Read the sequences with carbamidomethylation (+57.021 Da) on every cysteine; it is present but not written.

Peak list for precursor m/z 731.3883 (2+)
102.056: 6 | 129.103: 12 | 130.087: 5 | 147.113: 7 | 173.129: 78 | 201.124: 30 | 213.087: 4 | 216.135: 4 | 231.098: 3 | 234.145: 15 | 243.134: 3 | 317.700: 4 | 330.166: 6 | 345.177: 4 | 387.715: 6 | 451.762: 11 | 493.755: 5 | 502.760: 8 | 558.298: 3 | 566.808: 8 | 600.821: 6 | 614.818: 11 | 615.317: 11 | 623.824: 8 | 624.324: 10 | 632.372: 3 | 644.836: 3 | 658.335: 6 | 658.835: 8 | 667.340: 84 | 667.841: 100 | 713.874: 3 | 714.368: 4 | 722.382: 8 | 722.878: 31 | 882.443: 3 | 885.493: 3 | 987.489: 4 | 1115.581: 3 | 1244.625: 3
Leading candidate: SLETENRRLESK
Est. probability: 0.99
Molecular formula: C59H104N20O23
Precursor error: +2.5 ppm
Intensity explained: 55%
Protein match: Keratin, type I cytoskeletal 18 (Krt18, P05784)
Protein positions: 92-103
Species: Mus musculus
Order not fixed by the main ion series: S1-L2, T4-E5, N6-R7, L9-E10
Peak labels:
  173.129 a2
  722.878 precursor-NH3²⁺
  201.124 b2
  234.145 y2
  129.103 y1-H2O
  615.317 b10²⁺ M+1
  451.762 y7²⁺
  614.818 b10²⁺
  722.382 precursor-H2O²⁺
  566.808 y9²⁺
  658.835 b11²⁺ M+1
  147.113 y1
  330.166 b3
  102.056 imm(E)
  658.335 b11²⁺
  493.755 b8²⁺
  130.087 y1-NH3
  216.135 y2-H2O
  213.087 internal ET-H2O
  345.177 y3-H2O
  243.134 internal LE
  1115.581 y9-NH3
  885.493 y7-NH3
  1244.625 y10-NH3
  632.372 y5
  231.098 internal ET
  558.298 y9-NH3²⁺

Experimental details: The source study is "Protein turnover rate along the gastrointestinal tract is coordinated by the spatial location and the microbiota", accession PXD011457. The sample material stems from Mus musculus. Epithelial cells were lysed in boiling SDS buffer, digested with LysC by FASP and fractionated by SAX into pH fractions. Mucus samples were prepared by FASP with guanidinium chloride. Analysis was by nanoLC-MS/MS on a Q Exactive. Experimental condition: fraction: SAX fraction pH 11. MS2 fragmentation method: HCD.